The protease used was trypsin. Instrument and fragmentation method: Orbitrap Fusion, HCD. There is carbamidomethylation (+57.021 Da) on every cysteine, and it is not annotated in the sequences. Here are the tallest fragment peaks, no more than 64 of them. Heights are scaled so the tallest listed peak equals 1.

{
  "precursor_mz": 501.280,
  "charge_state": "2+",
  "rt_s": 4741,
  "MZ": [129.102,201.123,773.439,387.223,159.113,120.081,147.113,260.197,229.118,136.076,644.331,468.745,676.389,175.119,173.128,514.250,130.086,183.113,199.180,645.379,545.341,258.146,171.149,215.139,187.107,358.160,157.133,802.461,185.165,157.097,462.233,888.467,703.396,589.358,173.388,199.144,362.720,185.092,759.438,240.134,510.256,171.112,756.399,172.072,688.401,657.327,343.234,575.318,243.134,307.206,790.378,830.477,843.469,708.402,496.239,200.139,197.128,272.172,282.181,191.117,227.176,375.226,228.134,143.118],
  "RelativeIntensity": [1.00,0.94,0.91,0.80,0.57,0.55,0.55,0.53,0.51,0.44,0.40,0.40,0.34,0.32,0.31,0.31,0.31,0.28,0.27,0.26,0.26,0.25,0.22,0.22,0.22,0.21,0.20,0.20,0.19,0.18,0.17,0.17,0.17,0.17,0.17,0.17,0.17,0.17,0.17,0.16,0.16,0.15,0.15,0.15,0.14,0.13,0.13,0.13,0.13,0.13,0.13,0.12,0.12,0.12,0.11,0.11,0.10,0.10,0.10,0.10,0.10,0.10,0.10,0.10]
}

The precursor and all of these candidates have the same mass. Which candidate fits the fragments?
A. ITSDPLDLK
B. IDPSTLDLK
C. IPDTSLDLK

B. Per candidate, the matched b and y ions number 6 for A, 10 for B and 6 for C.

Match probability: 0.99
Peak annotations:
mz,ion
129.102,y1-H2O
130.086,y1-NH3
147.113,y1
201.123,a2
229.118,b2
260.197,y2
375.226,y3
387.223,y7^2
496.239,b5-H2O
514.250,b5
589.358,y5
676.389,y6
773.439,y7
888.467,y8